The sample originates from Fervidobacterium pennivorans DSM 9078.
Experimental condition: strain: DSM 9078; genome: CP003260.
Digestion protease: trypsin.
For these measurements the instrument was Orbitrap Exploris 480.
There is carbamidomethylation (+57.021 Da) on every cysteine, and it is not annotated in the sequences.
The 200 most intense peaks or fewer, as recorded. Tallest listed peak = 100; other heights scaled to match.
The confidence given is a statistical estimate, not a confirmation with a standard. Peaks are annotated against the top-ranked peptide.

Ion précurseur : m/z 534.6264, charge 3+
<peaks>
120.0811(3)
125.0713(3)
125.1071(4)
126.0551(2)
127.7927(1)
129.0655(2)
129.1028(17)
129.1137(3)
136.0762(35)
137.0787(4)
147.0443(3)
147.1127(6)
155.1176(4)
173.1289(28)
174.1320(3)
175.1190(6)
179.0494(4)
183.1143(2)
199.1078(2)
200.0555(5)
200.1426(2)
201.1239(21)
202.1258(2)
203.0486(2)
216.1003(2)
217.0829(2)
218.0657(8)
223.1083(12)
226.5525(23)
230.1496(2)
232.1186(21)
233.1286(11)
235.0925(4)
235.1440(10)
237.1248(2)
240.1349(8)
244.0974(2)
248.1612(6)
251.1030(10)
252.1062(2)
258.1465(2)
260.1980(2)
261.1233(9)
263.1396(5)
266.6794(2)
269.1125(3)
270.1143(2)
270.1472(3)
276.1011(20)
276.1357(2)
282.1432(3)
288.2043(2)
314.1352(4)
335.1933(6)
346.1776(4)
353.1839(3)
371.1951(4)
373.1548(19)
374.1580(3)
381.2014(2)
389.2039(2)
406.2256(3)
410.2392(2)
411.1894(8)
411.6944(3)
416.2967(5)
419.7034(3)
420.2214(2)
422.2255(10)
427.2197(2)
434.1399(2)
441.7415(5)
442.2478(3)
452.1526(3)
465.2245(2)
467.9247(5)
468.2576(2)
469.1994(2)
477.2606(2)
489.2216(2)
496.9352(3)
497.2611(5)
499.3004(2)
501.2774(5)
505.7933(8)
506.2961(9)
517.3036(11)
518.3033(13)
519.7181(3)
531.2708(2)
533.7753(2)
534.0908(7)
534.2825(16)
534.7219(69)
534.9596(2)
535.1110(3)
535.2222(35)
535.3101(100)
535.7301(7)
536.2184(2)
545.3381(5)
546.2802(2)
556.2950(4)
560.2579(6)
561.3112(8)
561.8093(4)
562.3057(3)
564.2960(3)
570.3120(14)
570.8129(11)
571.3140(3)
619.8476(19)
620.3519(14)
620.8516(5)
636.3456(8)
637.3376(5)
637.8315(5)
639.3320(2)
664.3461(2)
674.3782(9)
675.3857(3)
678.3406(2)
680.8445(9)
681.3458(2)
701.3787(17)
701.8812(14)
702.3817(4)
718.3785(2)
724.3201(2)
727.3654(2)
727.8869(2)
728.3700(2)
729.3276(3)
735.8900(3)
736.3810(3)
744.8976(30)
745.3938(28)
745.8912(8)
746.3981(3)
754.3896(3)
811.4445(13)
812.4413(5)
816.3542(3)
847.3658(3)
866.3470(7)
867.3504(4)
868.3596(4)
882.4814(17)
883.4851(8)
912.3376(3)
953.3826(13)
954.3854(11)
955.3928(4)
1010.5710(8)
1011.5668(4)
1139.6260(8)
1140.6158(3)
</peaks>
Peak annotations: 129.1028 = y_1-H2O | 129.1137 = imm R | 136.0762 = imm Y | 137.0787 = imm Y 13C | 147.1127 = y_1 | 173.1289 = a_2 | 174.1320 = a_2 13C | 183.1143 = b_2-H2O | 200.1426 = y_3-NH3 2+ | 201.1239 = b_2 | 202.1258 = b_2 13C | 346.1776 = b_3-H2O | 406.2256 = y_6 2+ | 416.2967 = y_3 | 441.7415 = y_7 2+ | 467.9247 = y_11 3+ | 468.2576 = y_11 3+ 13C | 496.9352 = y_12 3+ | 505.7933 = y_8 2+ | 506.2961 = y_8 2+ 13C | 545.3381 = y_4 | 561.3112 = y_9-H2O 2+ | 561.8093 = y_9-H2O 2+ 13C | 562.3057 = y_9-H2O 2+ 13C2 | 570.3120 = y_9 2+ | 570.8129 = y_9 2+ 13C | 571.3140 = y_9 2+ 13C2 | 619.8476 = y_10 2+ | 620.3519 = y_10 2+ 13C | 620.8516 = y_10 2+ 13C2 | 674.3782 = y_5 | 675.3857 = y_5 13C | 701.3787 = y_11 2+ | 701.8812 = y_11 2+ 13C | 702.3817 = y_11 2+ 13C2 | 728.3700 = b_12 2+ | 735.8900 = y_12-H2O 2+ | 736.3810 = y_12-NH3 2+ | 744.8976 = y_12 2+ | 745.3938 = y_12 2+ 13C | 745.8912 = y_12 2+ 13C2 | 746.3981 = y_12 2+ 13C3 | 811.4445 = y_6 | 812.4413 = y_6 13C | 882.4814 = y_7 | 883.4851 = y_7 13C | 1010.5710 = y_8 | 1011.5668 = y_8 13C | 1139.6260 = y_9
Suggested sequence: LSYVEKAHEEIRK
Posterior probability: 99%
Modified residues: none; Precursor error: +0.0 ppm; Intensity explained: 38%; Cleavages seen: 11 of 12; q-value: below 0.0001; Taxon: Fervidobacterium pennivorans; Residues whose order the peaks leave open: I11-R12